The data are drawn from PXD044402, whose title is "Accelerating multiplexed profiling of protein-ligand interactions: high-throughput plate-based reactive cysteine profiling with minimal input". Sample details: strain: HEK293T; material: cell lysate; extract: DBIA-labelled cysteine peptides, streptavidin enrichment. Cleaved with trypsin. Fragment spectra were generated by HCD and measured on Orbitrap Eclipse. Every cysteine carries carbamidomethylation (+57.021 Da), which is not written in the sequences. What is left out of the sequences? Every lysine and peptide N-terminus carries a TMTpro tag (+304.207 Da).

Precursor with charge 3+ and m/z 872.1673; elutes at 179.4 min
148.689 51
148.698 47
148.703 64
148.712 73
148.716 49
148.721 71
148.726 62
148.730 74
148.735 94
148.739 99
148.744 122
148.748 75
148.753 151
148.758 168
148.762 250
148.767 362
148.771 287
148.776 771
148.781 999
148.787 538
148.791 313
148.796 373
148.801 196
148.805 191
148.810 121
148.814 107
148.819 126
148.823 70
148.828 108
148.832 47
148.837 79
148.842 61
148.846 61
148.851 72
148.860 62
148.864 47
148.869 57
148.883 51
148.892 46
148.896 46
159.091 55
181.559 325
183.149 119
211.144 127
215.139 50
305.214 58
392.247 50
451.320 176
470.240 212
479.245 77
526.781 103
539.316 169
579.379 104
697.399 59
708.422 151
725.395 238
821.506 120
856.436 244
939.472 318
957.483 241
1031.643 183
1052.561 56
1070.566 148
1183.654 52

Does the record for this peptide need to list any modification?
No modification to report.

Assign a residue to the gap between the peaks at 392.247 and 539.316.
The gap equals 147.069 and corresponds to phenylalanine (F), which has a residue mass of 147.068.

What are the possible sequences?
SFWMTLLTDALPLLEQK (prob. 99%)

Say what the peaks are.
451.320 -> y1; 579.379 -> y2; 708.422 -> y3; 821.506 -> y4; 1031.643 -> y6; 392.247 -> b1; 539.316 -> b2; 725.395 -> b3; 856.436 -> b4; 957.483 -> b5; 1070.566 -> b6; 1183.654 -> b7; 939.472 -> b5-18; 1052.561 -> b6-18; 697.399 -> a3; 159.091 -> W immonium; 305.214 -> tag ion